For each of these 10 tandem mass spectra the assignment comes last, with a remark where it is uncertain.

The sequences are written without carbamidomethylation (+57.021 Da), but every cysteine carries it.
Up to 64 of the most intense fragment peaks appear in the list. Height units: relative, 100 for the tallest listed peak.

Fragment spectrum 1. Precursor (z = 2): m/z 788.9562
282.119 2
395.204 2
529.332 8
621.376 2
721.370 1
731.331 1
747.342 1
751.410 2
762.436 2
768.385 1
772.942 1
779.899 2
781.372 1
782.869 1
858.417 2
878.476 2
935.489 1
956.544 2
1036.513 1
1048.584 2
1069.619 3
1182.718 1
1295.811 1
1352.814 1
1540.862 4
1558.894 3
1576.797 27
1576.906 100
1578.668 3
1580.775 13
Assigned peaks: 529.33 y4 | 956.54 y8 | 1069.62 y9 | 1182.72 y10 | 1295.81 y11 | 1352.81 y12 | 282.12 b3 | 395.20 b4 | 621.38 b6 | 878.48 b8 | 935.49 b9 | 1048.58 b10 | 1576.91 p
Rank 1: SHGLLIEQGIPK[+86.0368]AK - 35%

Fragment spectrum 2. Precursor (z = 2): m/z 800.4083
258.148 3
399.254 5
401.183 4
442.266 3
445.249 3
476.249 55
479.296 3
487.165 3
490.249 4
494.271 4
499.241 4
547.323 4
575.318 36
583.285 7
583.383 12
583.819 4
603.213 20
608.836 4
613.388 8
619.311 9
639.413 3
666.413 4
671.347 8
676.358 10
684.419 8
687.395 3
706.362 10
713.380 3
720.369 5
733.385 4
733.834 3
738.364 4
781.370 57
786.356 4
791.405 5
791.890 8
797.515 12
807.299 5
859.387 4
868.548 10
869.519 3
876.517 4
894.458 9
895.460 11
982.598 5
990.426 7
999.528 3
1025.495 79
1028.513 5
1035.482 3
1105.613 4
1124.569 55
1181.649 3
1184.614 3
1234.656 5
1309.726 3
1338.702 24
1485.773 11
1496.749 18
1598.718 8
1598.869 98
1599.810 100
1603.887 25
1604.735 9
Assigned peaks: 490.25 y4 | 781.37 y6 | 894.46 y7 | 1025.50 y8 | 1124.57 y9 | 1338.70 y10 | 1485.77 y11 | 476.25 b3 | 575.32 b4 | 706.36 b5 | 547.32 a4 | 791.41 p-H2O 2+ | 791.89 p-NH3 2+ | 1599.81 p | 445.25 int(K[+86.0368]VM)
Rank 1: NFK[+86.0368]VMIYQDEVK - 90%
Precursor error: +0.4 ppm
Bonds covered: 7 of 11

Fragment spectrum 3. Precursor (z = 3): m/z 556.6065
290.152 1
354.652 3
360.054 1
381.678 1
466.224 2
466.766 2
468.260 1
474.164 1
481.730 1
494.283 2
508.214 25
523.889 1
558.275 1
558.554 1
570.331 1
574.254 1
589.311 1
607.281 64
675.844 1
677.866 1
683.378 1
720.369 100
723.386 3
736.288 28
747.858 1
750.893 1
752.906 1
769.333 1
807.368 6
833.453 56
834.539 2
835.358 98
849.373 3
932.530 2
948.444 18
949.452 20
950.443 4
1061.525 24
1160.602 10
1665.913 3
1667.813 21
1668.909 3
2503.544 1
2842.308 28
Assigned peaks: 508.21 y3 | 607.28 y4 | 720.37 y5 | 833.45 y6 | 932.53 y7 | 466.77 y7 2+ | 736.29 b6 | 835.36 b7 | 948.44 b8 | 1061.53 b9 | 1160.60 b10 | 807.37 a7 | 1667.81 p | 949.45 b8 isotope
Rank 1: ADRDDYVIIVW[+31.9898]DR - 40%

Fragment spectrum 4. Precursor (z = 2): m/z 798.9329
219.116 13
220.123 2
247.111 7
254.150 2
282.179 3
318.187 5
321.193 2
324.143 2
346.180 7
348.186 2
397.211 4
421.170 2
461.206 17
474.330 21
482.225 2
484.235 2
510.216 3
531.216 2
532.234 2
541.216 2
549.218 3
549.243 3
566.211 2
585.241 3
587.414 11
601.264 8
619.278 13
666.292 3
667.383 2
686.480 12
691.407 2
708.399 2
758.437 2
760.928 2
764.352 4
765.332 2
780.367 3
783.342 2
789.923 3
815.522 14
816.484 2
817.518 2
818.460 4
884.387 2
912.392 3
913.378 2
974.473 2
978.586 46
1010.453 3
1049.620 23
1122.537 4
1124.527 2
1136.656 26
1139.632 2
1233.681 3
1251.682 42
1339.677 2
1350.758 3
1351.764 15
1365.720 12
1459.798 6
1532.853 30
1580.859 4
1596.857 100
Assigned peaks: 474.33 y3 | 587.41 y4 | 686.48 y5 | 815.52 y6 | 978.59 y7 | 1049.62 y8 | 1136.66 y9 | 1251.68 y10 | 1350.76 y11 | 247.11 b2 | 346.18 b3 | 461.21 b4 | 619.28 b6 | 1010.45 b9 | 1233.68 y10-H2O | 282.18 b3-CH4SO | 397.21 b4-CH4SO | 601.26 b6-H2O | 219.12 a2 | 318.19 a3 | 789.92 p-H2O 2+ | 1596.86 p
Rank 1: M[+15.9949]VVDSAYEVIK[+86.0368]LK - 85%
Precursor error: +2.0 ppm
Bonds covered: 9 of 12

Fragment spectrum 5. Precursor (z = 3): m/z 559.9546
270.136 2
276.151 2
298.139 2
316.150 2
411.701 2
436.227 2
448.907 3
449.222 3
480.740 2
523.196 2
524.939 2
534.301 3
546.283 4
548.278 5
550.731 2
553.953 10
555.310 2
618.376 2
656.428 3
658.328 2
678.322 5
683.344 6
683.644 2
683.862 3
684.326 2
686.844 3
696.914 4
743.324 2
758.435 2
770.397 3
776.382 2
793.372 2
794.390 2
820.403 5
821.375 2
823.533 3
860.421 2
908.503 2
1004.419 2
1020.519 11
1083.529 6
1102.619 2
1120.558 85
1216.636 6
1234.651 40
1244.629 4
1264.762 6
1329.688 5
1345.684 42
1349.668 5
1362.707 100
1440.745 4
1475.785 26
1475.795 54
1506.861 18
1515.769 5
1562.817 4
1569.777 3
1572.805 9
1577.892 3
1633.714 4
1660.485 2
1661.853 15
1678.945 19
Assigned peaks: 683.34 y5 | 820.40 y6 | 1020.52 y8 | 1234.65 y9 | 1362.71 y10 | 1475.80 y11 | 1562.82 y12 | 316.15 b3 | 1216.64 y9-H2O | 1345.68 y10-NH3 | 298.14 b3-H2O | 553.95 p-H2O 3+
Rank 1: DSIQK[+86.0368]SLHMYLEK - 90%
Precursor error: -1.4 ppm
Bonds covered: 7 of 12

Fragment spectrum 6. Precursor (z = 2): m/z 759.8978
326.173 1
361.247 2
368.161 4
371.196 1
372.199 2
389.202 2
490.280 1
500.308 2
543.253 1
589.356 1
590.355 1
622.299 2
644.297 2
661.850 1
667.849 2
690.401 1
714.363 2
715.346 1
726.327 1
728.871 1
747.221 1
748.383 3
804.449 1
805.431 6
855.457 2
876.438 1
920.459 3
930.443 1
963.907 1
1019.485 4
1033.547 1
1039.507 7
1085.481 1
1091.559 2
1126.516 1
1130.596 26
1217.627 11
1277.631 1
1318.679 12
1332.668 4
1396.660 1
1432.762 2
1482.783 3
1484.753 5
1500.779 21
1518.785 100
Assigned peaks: 361.25 y2 | 589.36 y4 | 690.40 y5 | 805.43 y6 | 920.46 y7 | 1033.55 y8 | 1130.60 y9 | 1217.63 y10 | 1318.68 y11 | 389.20 b4 | 714.36 b7 | 930.44 b9 | 371.20 b4-H2O | 1518.79 p | 326.17 int(PLD)
Rank 1: SLTSPLDDTEVK[+86.0368]K - 85%
Precursor error: -0.9 ppm
Bonds covered: 9 of 12

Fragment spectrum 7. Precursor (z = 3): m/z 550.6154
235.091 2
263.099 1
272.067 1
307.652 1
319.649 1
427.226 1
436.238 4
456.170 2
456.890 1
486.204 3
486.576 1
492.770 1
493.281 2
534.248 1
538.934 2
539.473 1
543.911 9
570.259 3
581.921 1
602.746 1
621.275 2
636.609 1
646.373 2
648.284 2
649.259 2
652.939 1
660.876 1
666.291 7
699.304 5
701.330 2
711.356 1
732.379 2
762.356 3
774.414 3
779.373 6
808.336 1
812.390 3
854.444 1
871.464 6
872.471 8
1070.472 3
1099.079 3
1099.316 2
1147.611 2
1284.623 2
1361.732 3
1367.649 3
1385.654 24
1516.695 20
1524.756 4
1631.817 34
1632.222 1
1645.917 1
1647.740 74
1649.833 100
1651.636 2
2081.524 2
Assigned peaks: 774.41 y6 | 871.46 y7 | 436.24 y7 2+ | 492.77 y8 2+ | 1147.61 y9 | 1361.73 y10 | 666.29 b4 | 779.37 b5 | 854.44 y7-NH3 | 427.23 y7-H2O 2+ | 272.07 b2-NH3 | 486.20 b3-NH3 | 648.28 b4-H2O | 649.26 b4-NH3 | 762.36 b5-NH3 | 1649.83 p
Rank 1: QCK[+86.0368]YLPENDLKR - 40%

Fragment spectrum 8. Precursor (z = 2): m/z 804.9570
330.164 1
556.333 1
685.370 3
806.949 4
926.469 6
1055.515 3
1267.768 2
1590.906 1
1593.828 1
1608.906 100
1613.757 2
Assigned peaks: 1267.77 y12 | 1608.91 p
Rank 1: HGFPVGK[+86.0368]GLAIALDK - 20%; HGFPVGKGLAIALDK[+86.0368] - 20%
The site of the modification is ambiguous.

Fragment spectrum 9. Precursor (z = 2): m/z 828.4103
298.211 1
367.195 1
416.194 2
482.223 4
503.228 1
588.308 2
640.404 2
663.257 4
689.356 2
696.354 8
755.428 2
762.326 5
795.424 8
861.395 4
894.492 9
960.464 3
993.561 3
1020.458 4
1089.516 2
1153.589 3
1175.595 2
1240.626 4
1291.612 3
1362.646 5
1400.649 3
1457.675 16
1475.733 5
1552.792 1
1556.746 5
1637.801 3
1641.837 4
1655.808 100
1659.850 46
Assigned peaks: 367.20 y3 | 482.22 y4 | 696.35 y5 | 795.42 y6 | 894.49 y7 | 993.56 y8 | 1153.59 y9 | 1240.63 y10 | 1400.65 y11 | 1457.68 y12 | 1556.75 y13 | 416.19 b4 | 503.23 b5 | 663.26 b6 | 762.33 b7 | 861.40 b8 | 960.46 b9 | 1655.81 p | 298.21 int(VVV)
Rank 1: VVGCSCVVVK[+86.0368]DYGK - 90%
Precursor error: +0.1 ppm
Bonds covered: 11 of 13

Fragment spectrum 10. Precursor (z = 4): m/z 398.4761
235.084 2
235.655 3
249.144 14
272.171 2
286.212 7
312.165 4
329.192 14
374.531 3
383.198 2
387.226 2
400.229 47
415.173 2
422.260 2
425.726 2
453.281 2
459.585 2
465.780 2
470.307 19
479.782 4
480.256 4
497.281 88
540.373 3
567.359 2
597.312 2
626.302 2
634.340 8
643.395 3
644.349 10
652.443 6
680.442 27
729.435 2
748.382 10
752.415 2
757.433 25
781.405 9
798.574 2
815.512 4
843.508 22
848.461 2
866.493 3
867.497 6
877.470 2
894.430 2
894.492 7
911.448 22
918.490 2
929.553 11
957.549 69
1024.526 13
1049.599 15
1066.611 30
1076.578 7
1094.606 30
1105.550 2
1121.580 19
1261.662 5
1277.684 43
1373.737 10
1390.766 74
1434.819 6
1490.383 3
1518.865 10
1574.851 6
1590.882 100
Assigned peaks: 272.17 y2 | 329.19 y3 | 400.23 y4 | 497.28 y5 | 249.14 y5 2+ | 634.34 y6 | 748.38 y7 | 911.45 y8 | 1024.53 y9 | 1121.58 y10 | 374.53 y10 3+ | 1277.68 y11 | 1390.77 y12 | 470.31 b3 | 235.66 b3 2+ | 567.36 b4 | 680.44 b5 | 843.51 b6 | 422.26 b6 2+ | 957.55 b7 | 1094.61 b8 | 312.17 y3-NH3 | 383.20 y4-NH3 | 480.26 y5-NH3 | 1373.74 y12-NH3 | 453.28 b3-NH3 | 286.21 a2 | 815.51 a6 | 929.55 a7 | 1066.61 a8 | 1590.88 p | 415.17 int(YNH)
Rank 1: K[+72.0211]LRPLYNHPAGPR - 75%

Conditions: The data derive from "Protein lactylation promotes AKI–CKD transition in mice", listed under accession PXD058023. In terms of species, the sample is from Mus musculus. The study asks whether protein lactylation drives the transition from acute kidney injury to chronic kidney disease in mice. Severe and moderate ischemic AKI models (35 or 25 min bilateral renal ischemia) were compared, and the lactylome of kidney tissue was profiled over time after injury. The proteins were cleaved with trypsin. For these measurements the instrument was timsTOF Pro. Fragment m/z values are singly charged equivalents where a charge could be assigned, and as recorded otherwise.